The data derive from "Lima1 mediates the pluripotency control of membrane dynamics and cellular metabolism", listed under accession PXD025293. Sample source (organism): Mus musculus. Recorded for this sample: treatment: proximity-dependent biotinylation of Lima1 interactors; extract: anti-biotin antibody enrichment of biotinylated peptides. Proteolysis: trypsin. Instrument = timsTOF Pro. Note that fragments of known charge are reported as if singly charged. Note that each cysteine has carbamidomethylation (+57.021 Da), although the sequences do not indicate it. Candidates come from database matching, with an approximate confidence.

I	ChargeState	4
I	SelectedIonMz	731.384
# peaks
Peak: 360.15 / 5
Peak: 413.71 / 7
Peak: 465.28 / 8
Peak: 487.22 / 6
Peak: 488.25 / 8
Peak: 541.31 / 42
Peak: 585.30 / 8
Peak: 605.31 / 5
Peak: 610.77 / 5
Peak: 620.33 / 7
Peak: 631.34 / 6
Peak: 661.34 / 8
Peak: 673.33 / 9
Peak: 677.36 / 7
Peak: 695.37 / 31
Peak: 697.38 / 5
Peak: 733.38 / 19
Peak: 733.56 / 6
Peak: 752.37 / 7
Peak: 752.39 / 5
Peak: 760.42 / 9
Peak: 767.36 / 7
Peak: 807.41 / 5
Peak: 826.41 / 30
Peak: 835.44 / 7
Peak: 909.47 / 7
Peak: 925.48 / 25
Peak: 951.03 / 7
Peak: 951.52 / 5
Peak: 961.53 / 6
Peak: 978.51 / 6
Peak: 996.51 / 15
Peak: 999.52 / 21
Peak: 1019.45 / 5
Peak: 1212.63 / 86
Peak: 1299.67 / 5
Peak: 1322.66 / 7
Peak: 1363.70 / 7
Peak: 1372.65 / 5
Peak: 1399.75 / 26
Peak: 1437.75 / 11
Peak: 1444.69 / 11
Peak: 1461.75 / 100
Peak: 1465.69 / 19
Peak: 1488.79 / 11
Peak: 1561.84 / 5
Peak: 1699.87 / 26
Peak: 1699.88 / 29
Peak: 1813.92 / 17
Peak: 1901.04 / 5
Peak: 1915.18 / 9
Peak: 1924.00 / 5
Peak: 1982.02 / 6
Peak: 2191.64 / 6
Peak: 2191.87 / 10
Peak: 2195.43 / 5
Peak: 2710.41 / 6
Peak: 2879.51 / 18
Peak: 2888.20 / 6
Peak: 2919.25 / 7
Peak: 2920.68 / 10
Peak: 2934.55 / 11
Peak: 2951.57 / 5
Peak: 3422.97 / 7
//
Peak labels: 541.31 is y5; 1212.63 is y11; 1699.88 is y15; 1813.92 is y16; 605.31 is y16(3+); 999.52 is y18(2+); 465.28 is b4; 695.37 is b6; 826.41 is b7; 413.71 is b7(2+); 925.48 is b8; 996.51 is b9; 677.36 is b6-18; 978.51 is b9-18; 1461.75 is p(2+); 360.15 is internal-PDF; 488.25 is internal-PDFK
Putative peptide: HTLITEMVALNPDFKPPADYKPPATR - good, 90%
Modifications: none
Monoisotopic mass: 2921.5109 Da
Cleavages seen: 9 of 25
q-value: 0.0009
Source protein: Splicing factor 1 (Sf1, Q64213)
Measured neutral mass: 2921.507 Da
Order taken from the database: H1-I4, T5-E6, P12-K15, P16-K21, P22-R26